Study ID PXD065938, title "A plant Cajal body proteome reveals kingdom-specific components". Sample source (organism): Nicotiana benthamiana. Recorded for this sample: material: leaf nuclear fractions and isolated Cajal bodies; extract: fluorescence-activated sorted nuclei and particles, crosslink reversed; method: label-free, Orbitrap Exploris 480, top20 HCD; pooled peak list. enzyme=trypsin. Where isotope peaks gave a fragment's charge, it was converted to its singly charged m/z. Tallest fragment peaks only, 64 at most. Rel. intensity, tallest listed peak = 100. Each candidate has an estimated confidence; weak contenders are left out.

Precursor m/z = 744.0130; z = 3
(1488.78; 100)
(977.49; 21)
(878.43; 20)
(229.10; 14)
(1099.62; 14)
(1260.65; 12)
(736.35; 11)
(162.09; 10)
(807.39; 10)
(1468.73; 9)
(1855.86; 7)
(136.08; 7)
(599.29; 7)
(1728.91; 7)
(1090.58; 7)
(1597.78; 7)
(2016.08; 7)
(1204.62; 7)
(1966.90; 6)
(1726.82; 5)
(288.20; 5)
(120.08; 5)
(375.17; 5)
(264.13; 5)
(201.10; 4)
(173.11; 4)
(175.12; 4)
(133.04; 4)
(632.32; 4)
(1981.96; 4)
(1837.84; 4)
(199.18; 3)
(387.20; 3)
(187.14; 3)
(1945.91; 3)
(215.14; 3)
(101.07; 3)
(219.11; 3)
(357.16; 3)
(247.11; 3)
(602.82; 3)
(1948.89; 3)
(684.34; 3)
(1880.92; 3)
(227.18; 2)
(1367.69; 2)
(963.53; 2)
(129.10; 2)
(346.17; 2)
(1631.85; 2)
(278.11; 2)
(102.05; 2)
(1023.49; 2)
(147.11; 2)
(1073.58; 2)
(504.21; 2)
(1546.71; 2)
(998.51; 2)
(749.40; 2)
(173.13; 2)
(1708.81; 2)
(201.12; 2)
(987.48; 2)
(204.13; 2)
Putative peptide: (ac)-FGQEEETYNIVAAHGYFGR (prob. 0.85)
Modifications: acetylation on the N-terminus
Formula: C101H140N26O32
Monoisotopic mass: 2229.0127 Da
Mass error: +2.0 ppm
Intensity explained: 47%
Cleavages seen: 14 of 18
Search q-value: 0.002
Observed mass: 2229.017 Da
Identified fragments: y9 (977.49); y8 (878.43); b2-H2O (229.10); y6 (736.35); a1 (162.09); y7 (807.39); y13 (1468.73); y16 (1855.86); imm Y (136.08); y5 (599.29); y10 (1090.58); y14 (1597.78); y11 (1204.62); y17-NH3 (1966.90); y15 (1726.82); imm F (120.08); b3 (375.17); y1 (175.12); y16-H2O (1837.84); imm Q (101.07); a2 (219.11); b3-H2O (357.16); b2 (247.11); y11^2 (602.82); y12^2 (684.34); y12 (1367.69); internal YN (278.11); imm E (102.05); b4 (504.21); y15-H2O (1708.81)